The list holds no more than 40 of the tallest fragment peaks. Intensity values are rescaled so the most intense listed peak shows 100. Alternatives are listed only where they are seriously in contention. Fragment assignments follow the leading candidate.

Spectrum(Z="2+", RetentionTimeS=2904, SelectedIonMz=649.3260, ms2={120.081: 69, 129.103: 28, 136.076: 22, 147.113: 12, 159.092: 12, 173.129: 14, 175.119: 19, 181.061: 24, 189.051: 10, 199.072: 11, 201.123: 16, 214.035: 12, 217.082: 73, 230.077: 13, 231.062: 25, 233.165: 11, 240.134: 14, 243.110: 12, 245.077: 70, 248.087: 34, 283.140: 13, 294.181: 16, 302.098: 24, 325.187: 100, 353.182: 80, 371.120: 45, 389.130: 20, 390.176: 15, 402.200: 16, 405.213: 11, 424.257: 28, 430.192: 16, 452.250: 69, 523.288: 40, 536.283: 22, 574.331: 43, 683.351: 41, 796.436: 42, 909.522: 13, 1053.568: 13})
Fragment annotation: Imm-F (120.08), y1-H2O (129.10), y1 (147.11), internal-SI-CO (173.13), internal-SI (201.12), a2 (217.08), internal-NQ (243.11), b2 (245.08), y2 (294.18), b3 (302.10), b4-H2O (371.12), b4 (389.13), internal-FNQ (390.18), y3-NH3 (405.21), y4 (536.28), y5 (683.35), y6 (796.44), y7 (909.52), y9 (1053.57)
Best hit: DEGSIIFNQFK
Assignment confidence: high
Calculated mass: 1296.6350 Da
Error: +1.9 ppm
Share of listed intensity explained: 48%
Protein's organism: Mus musculus
Precursor neutral mass: 1296.637 Da
Specificity: one end was not made by the enzyme
Order taken from the database: D1-E2, N8-Q9

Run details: Sample origin: Mus musculus. Sample details: material: kidney mitochondrial membranes; genotype: wild type; health: healthy; time: age 4-5 weeks. The peptides result from digestion with trypsin. Instrument: Q Exactive HF; fragmentation: HCD.